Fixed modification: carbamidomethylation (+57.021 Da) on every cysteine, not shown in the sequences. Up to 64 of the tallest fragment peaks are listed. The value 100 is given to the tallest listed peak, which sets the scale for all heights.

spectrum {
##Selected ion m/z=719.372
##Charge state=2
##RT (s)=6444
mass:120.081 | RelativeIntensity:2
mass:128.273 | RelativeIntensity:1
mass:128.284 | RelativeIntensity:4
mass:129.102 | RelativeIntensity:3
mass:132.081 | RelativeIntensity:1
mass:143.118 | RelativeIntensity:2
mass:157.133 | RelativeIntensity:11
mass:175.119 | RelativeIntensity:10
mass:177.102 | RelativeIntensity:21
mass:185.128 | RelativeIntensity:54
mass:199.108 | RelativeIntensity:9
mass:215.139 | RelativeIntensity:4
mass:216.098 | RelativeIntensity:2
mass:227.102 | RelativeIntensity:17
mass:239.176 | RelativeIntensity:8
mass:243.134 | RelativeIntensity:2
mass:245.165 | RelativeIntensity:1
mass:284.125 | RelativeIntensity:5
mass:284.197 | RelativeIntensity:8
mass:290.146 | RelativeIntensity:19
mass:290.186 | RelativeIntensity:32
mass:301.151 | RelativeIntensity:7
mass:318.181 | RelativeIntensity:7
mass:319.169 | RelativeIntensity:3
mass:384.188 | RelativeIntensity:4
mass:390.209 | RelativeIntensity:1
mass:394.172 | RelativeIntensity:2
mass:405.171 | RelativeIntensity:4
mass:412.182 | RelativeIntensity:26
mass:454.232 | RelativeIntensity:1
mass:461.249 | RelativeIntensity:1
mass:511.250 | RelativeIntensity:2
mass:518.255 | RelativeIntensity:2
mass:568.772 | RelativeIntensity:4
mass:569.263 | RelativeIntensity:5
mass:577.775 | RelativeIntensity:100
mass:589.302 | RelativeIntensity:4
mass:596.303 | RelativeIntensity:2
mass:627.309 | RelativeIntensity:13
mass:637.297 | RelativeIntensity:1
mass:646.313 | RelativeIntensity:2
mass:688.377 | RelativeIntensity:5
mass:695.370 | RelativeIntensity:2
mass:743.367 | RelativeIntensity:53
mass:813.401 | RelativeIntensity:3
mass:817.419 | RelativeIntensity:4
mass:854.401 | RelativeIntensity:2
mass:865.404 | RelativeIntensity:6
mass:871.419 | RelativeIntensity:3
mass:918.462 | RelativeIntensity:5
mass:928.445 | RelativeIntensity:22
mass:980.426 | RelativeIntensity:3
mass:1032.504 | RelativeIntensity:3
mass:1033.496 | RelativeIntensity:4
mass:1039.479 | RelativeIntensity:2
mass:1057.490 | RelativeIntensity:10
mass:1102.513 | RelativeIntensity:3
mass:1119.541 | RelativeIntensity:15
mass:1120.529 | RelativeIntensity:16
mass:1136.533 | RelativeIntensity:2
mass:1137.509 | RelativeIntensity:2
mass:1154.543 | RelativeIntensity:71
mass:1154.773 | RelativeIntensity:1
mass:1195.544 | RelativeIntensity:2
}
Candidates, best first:
  LAVPEGQPQIDDR - 0.99
Modifications: none; Elemental formula: C61H100N18O22; Calculated mass: 1436.7260 Da; Intensity explained: 71%; Cleavages seen: 11 of 12; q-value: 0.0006
Assigned peaks:
577.78	y10^2
1154.54	y10
185.13	b2
743.37	y6
412.18	internal PEGQ
928.45	y8
290.15	y2
227.10	internal PE
627.31	y11^2
157.13	a2
175.12	y1
1057.49	y9
199.11	internal PE-CO
284.20	b3
569.26	y10-NH3^2
284.13	internal PEG
405.17	y3
568.77	y10-H2O^2
871.42	y7
518.26	y4
1039.48	y9-H2O
646.31	y5
1137.51	y10-NH3
854.40	y7-NH3
695.37	b7
1136.53	y10-H2O
454.23	internal PQID
637.30	internal PEGQPQ

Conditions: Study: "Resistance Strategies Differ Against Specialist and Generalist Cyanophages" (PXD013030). Protease: trypsin. Measured on Q Exactive (HCD).